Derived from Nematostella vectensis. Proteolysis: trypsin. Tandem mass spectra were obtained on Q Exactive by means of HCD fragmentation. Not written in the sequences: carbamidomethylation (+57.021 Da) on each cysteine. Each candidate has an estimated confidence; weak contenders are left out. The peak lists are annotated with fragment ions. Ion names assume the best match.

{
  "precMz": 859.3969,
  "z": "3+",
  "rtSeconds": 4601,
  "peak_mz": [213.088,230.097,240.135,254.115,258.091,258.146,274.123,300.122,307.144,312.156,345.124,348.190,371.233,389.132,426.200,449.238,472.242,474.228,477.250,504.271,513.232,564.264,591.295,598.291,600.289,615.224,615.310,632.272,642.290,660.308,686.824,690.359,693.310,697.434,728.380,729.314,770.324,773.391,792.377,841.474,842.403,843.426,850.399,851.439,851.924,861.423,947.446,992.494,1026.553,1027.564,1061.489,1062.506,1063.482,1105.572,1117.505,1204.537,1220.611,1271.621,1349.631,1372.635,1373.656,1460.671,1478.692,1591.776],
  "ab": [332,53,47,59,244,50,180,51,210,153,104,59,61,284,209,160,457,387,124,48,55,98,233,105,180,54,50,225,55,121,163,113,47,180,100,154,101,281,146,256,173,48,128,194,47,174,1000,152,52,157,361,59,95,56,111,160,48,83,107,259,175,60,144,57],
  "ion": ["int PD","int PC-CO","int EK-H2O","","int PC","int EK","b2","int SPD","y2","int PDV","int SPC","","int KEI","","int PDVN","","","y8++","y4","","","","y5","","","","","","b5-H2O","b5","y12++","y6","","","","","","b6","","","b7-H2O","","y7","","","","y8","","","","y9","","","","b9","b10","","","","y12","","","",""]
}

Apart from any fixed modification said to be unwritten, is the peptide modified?
No, none.

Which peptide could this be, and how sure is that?
- LCEKEISPCSPDVNPCVNGICK - confident

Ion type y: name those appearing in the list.
y2, y4, y5, y6, y7, y8, y9 and y12.